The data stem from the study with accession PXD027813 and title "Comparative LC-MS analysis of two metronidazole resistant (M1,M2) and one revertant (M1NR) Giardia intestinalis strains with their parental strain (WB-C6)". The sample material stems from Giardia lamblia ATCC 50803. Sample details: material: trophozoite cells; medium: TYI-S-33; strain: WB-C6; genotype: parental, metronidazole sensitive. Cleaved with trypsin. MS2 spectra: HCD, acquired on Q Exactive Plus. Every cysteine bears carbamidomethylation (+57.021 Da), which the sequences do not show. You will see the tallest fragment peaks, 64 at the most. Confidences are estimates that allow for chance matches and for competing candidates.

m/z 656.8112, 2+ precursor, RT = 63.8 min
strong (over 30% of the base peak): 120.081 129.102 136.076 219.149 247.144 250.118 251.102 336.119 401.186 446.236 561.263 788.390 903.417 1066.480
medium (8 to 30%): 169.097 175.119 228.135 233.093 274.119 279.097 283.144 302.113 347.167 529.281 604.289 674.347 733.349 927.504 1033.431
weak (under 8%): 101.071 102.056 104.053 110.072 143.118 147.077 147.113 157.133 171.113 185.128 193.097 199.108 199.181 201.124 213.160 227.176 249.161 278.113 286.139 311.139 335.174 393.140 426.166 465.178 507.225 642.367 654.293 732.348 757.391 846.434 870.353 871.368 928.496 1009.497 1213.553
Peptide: VFYDNIDVGDR
Match confidence: 0.50
Alternatives: VFYDNLDVGDR (confidence 0.50)
Peaks accounted for under the best match: 175.119 [y1] | 347.167 [y3] | 446.236 [y4] | 561.263 [y5] | 674.347 [y6] | 788.390 [y7] | 903.417 [y8] | 1066.480 [y9] | 1213.553 [y10] | 247.144 [b2] | 507.225 [b4-H2O] | 219.149 [a2] | 228.135 [internal NI] | 251.102 [internal YD-CO] | 279.097 [internal YD] | 283.144 [internal FY-CO] | 311.139 [internal FY] | 393.140 [internal YDN] | 426.166 [internal FYD] | 120.081 [imm F] | 136.076 [imm Y]